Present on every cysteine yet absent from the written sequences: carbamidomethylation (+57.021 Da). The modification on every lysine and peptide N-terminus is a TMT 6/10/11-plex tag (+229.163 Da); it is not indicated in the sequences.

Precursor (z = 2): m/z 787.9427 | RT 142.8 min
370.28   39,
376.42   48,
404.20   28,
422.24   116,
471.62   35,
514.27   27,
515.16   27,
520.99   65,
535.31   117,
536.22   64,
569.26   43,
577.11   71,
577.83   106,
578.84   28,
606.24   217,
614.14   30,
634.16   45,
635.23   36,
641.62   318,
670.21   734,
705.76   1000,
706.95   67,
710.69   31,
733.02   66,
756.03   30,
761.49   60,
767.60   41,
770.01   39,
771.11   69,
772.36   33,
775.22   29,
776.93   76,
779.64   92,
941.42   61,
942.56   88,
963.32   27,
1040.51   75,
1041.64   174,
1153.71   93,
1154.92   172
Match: NAVVDGGVVLGAGAF
Probability correct: 90%
Runners-up: -
Molecular formula: C68[13C]4H116N17[15N]O21; Theoretical neutral mass: 1573.8667 Da; Intensity explained: 12%; Bond coverage: 4 of 14; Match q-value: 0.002; Species: Paratrimastix pyriformis; Cleavage: one end was not made by the enzyme; Order taken from the database: N1-V3, V4-V8, G11-F15
Peak assignments: 535.31 (y6), 422.24 (y5), 1153.71 (b10), 1040.51 (b9), 941.42 (b8), 634.16 (y7), 404.20 (y5-H2O), 514.27 (b3)

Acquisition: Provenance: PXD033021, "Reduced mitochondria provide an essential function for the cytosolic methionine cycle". The biological material was derived from Paratrimastix pyriformis. Experimental condition: material: cells; tmt channels: differential centrifugation subcellular fractions (LOPIT). Digested with trypsin. Instrument and fragmentation method: Orbitrap Fusion, CID. MS2 resolution: low (0.5 m/z tolerance).